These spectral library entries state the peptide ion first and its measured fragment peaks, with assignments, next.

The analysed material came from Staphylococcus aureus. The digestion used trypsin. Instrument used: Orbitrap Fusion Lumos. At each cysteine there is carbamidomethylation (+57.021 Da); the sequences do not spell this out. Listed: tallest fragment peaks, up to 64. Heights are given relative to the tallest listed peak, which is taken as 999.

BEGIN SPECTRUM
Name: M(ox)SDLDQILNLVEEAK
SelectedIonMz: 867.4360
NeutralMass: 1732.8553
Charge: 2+
1) mz=115.885; rel_int=174
2) mz=119.482; rel_int=174
3) mz=119.894; rel_int=208
4) mz=120.080; rel_int=616
5) mz=129.102; rel_int=516; ann=y(1)-H2O
6) mz=130.085; rel_int=210; ann=y(1)-NH3
7) mz=136.075; rel_int=725
8) mz=147.113; rel_int=349; ann=y(1)
9) mz=153.144; rel_int=207
10) mz=157.185; rel_int=213
11) mz=166.086; rel_int=262
12) mz=178.273; rel_int=458
13) mz=183.112; rel_int=224
14) mz=185.129; rel_int=268
15) mz=186.088; rel_int=286
16) mz=187.598; rel_int=263
17) mz=201.123; rel_int=380; ann=y(2)-NH3
18) mz=215.139; rel_int=463
19) mz=218.149; rel_int=267; ann=y(2)
20) mz=229.118; rel_int=255
21) mz=230.285; rel_int=276
22) mz=235.073; rel_int=603; ann=b(2)
23) mz=284.199; rel_int=318
24) mz=329.187; rel_int=333
25) mz=332.137; rel_int=348
26) mz=340.403; rel_int=337
27) mz=350.101; rel_int=418; ann=b(3)
28) mz=364.042; rel_int=400
29) mz=441.161; rel_int=360
30) mz=516.229; rel_int=376
31) mz=575.304; rel_int=464; ann=y(5)
32) mz=607.288; rel_int=597
33) mz=615.298; rel_int=950
34) mz=682.322; rel_int=460
35) mz=740.347; rel_int=451
36) mz=802.426; rel_int=585; ann=y(7)
37) mz=915.513; rel_int=830; ann=y(8)
38) mz=955.388; rel_int=940
39) mz=971.517; rel_int=999
40) mz=1259.853; rel_int=630
END SPECTRUM
Match confidence: confident, 99%

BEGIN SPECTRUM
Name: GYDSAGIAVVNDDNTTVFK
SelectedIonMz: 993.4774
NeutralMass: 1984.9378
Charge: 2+
1) mz=136.075; rel_int=164; ann=imm Y
2) mz=143.117; rel_int=81
3) mz=168.077; rel_int=73
4) mz=170.750; rel_int=77
5) mz=178.267; rel_int=122
6) mz=193.097; rel_int=173; ann=a(2)
7) mz=216.096; rel_int=108; ann=internal-NT
8) mz=221.092; rel_int=140; ann=b(2)
9) mz=242.148; rel_int=100; ann=internal-AGI
10) mz=278.550; rel_int=99
11) mz=294.180; rel_int=140; ann=y(2)
12) mz=331.124; rel_int=129; ann=internal-DNT
13) mz=336.118; rel_int=223; ann=b(3)
14) mz=402.766; rel_int=120
15) mz=494.300; rel_int=224; ann=y(4)
16) mz=544.235; rel_int=152
17) mz=559.410; rel_int=124
18) mz=625.219; rel_int=166
19) mz=709.392; rel_int=179; ann=y(6)
20) mz=824.418; rel_int=175; ann=y(7)
21) mz=1053.491; rel_int=348; ann=y(9)
22) mz=1054.514; rel_int=201
23) mz=1152.542; rel_int=642; ann=y(10)
24) mz=1153.573; rel_int=299
25) mz=1251.620; rel_int=503; ann=y(11)
26) mz=1322.661; rel_int=999; ann=y(12)
27) mz=1492.784; rel_int=302; ann=y(14)
28) mz=1493.759; rel_int=312
29) mz=1921.007; rel_int=210
END SPECTRUM
Match confidence: confident, 99%